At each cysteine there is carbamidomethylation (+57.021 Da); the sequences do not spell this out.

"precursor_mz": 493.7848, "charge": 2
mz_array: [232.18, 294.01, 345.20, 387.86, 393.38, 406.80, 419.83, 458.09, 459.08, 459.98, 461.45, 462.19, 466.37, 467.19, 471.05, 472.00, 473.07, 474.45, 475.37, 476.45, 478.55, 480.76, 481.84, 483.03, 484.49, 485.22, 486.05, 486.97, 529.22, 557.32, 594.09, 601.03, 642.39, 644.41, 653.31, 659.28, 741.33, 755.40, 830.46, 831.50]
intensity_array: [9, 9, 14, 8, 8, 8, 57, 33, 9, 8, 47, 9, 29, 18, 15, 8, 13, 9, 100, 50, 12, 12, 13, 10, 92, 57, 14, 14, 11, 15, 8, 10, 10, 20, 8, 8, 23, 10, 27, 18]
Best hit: GVGESVIIGR - high, 99%
Intensity explained: 31%
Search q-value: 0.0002
Observed mass: 985.555 Da
Stretches of unproven order: G1-V2, G3-E4, G9-R10
Peak labels: 232.18 (y2), 345.20 (y3), 458.09 (y4), 557.32 (y5), 644.41 (y6), 830.46 (y8), 529.22 (b6), 642.39 (b7), 755.40 (b8), 484.49 (precursor-H2O^2), 459.08 (y4+i), 831.50 (y8+i)

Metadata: The biological material was derived from Ceratopteris richardii. Sample conditions: run type: fraction series; material: frond extract; extract: native extract, size exclusion chromatography. Proteins were digested with trypsin. MS/MS acquired on Orbitrap Fusion. Fragments were measured at unit resolution, so match them within 0.5 m/z.